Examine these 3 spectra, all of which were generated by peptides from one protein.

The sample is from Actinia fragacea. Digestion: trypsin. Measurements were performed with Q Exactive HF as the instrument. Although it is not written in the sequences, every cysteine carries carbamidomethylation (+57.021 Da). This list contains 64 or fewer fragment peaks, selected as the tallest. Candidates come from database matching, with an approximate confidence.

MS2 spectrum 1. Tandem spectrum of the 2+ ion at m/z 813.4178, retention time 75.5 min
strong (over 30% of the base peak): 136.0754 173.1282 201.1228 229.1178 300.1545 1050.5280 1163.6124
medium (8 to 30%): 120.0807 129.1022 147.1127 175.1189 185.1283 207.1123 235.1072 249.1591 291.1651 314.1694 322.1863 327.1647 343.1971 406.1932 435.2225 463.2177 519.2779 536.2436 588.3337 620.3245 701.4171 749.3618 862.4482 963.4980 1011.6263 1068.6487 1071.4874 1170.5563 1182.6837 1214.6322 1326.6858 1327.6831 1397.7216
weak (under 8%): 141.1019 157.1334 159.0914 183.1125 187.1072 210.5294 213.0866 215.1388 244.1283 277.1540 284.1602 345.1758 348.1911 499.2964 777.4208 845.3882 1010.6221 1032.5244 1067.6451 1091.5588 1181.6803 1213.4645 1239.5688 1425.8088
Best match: DIAYLSTLETLDSGK
Estimated confidence: high
Peak labels:
129.1022: y(1)-H2O+
136.0754: imm. Y
147.1127: y(1)+
157.1334: IA-CO internal
185.1283: IA internal
187.1072: y(2)-NH3+
201.1228: a(2)+
207.1123: AY-CO internal
215.1388: TL internal
229.1178: b(2)+
235.1072: AY internal
249.1591: YL-CO internal
277.1540: YL internal
291.1651: y(3)+
300.1545: b(3)+
348.1911: IAY internal
406.1932: y(4)+
435.2225: a(4)+
463.2177: b(4)+
519.2779: y(5)+
620.3245: y(6)+
749.3618: y(7)+
862.4482: y(8)+
963.4980: y(9)+
1032.5244: y(10)-H2O+
1050.5280: y(10)+
1163.6124: y(11)+
1326.6858: y(12)+
1327.6831: y(12)+ M+1
1397.7216: y(13)+

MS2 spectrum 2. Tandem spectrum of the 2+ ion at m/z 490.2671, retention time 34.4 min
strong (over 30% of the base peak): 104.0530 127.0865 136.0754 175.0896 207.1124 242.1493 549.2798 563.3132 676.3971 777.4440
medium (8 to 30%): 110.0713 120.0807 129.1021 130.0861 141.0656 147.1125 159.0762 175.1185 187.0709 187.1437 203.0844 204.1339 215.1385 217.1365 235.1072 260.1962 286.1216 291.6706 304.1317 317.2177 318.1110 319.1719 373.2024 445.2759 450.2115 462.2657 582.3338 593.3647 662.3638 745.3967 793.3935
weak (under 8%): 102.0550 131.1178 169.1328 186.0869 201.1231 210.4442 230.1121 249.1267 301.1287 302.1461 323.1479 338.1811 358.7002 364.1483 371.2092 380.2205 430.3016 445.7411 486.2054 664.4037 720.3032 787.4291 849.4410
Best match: AMTITSSLR
Estimated confidence: high
Peak labels:
104.0530: imm. M
175.0896: a(2)+
175.1185: y(1)+
203.0844: b(2)+
286.1216: b(3)-H2O+
304.1317: b(3)+
380.2205: y(7)-H2O++
445.7411: y(8)-H2O++
462.2657: y(4)+
563.3132: y(5)+
676.3971: y(6)+
777.4440: y(7)+

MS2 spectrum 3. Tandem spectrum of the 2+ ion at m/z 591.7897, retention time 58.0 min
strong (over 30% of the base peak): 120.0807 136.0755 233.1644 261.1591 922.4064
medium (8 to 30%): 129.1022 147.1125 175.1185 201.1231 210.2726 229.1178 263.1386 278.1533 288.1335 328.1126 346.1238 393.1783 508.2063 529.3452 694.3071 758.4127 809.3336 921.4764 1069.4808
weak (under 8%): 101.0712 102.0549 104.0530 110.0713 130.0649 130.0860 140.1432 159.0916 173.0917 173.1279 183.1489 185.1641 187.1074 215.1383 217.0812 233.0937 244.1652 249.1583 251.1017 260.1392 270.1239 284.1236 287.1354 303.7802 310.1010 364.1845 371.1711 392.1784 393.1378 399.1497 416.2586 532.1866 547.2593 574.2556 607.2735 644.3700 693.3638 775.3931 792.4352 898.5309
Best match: LFLDSVDDMK
Estimated confidence: high
Peak labels:
104.0530: imm. M
120.0807: imm. F
129.1022: y(1)-H2O+
130.0860: y(1)-NH3+
147.1125: y(1)+
187.1074: SV internal
201.1231: LD-CO internal
229.1178: LD internal
233.1644: a(2)+
261.1591: b(2)+
278.1533: y(2)+
393.1783: y(3)+
508.2063: y(4)+
607.2735: y(5)+
694.3071: y(6)+
809.3336: y(7)+
1069.4808: y(9)+

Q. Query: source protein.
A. Retinal dehydrogenase 1-like (LOC116308659, A0A6P8J5M4, Actinia tenebrosa).

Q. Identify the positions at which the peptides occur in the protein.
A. DIAYLSTLETLDSGK (94-108), LFLDSVDDMK (109-118), AMTITSSLR (434-442).

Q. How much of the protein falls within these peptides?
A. 7% of the protein: 34 of 495 residues.